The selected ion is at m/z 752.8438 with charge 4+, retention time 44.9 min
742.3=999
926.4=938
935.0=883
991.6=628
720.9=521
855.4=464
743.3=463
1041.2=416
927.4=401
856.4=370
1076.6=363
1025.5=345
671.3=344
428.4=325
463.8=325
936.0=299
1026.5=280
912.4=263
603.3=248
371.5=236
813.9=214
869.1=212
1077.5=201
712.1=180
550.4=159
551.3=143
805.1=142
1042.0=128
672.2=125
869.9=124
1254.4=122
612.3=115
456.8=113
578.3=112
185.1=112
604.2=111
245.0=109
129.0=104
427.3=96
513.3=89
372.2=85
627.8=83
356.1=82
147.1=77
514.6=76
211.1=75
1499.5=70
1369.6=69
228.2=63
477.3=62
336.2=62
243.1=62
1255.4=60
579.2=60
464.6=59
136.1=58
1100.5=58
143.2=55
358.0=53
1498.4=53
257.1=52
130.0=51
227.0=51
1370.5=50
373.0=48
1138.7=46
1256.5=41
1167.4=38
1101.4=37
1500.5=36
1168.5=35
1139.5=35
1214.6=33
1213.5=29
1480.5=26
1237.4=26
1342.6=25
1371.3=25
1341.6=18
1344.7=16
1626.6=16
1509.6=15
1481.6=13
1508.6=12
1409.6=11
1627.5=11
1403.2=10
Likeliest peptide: RQAAEDALAVINQQEDSSESCWNCGRK
Probability correct: 99%
Mods: none | Molecular formula: C121H194N40O46S2 | Precursor mass error: -1.7 ppm | Share of listed intensity explained: 43% | Protein: Protein CBFA2T1 (Runx1t1, Q61909) | Position in protein: 468-494 | Taxon: Mus musculus | Measured neutral mass: 3007.346 Da | Residues the ladder does not order: R1-A3, E5-D6, N12-Q14, E15-E19, S20-R26
Peak annotations:
742.3 → b7
926.4 → b9
855.4 → b8
743.3 → b7 isotope
927.4 → b9 isotope
1025.5 → b10
671.3 → b6
428.4 → b8²⁺
463.8 → b9²⁺
1026.5 → b10 isotope
371.5 → b7²⁺
672.2 → b6 isotope
129.0 → y1-H2O or a1
427.3 → b4
513.3 → b10²⁺
356.1 → b3
147.1 → y1
477.3 → y8²⁺
336.2 → b6²⁺
257.1 → a2
1138.7 → b11
1139.5 → b11 isotope
1508.6 → b14

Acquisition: The sample derives from Mus musculus. Sample conditions: strain: Swiss; material: brain synaptic membrane fraction; time: postnatal day 15; extract: co-immunoprecipitation, on-bead tryptic digest. Protein cleavage by trypsin. MS instrument: Orbitrap Fusion | fragmentation: HCD. Fragments were measured at unit resolution, so match them within 0.5 m/z.